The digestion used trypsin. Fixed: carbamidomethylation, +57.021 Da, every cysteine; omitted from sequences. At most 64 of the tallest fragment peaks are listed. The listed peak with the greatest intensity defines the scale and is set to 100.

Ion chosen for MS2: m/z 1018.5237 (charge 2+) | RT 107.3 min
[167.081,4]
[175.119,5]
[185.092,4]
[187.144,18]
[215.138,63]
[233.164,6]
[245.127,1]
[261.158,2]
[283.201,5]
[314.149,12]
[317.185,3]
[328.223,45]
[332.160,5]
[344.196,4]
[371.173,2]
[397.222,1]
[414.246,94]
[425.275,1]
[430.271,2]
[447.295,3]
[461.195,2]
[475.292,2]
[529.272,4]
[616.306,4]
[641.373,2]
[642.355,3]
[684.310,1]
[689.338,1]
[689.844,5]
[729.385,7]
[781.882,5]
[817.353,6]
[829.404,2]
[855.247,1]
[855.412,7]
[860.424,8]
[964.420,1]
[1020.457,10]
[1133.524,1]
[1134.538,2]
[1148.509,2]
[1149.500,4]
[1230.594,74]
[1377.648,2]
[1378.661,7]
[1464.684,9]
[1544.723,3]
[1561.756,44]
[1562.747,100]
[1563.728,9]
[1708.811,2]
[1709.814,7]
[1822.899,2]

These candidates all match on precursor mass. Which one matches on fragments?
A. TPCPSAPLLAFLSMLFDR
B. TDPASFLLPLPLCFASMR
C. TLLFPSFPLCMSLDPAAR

The answer is C, TLLFPSFPLCMSLDPAAR.

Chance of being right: 0.99
Fragment ions: 167.081 = int. PS-H2O; 175.119 = y(1); 185.092 = int. PS; 187.144 = a(2); 215.138 = b(2); 233.164 = int. LF-CO; 245.127 = int. FP; 261.158 = int. LF; 314.149 = int. FPS-H2O; 328.223 = b(3); 332.160 = int. FPS; 371.173 = int. PLC; 397.222 = y(4)-NH3; 414.246 = y(4); 447.295 = a(4); 475.292 = b(4); 529.272 = y(5); 641.373 = b(6)-H2O; 642.355 = y(6); 689.338 = y(12)++; 729.385 = y(7); 860.424 = y(8); 1020.457 = y(9); 1133.524 = y(10); 1230.594 = y(11); 1377.648 = y(12); 1464.684 = y(13); 1544.723 = y(14)-NH3; 1561.756 = y(14); 1708.811 = y(15)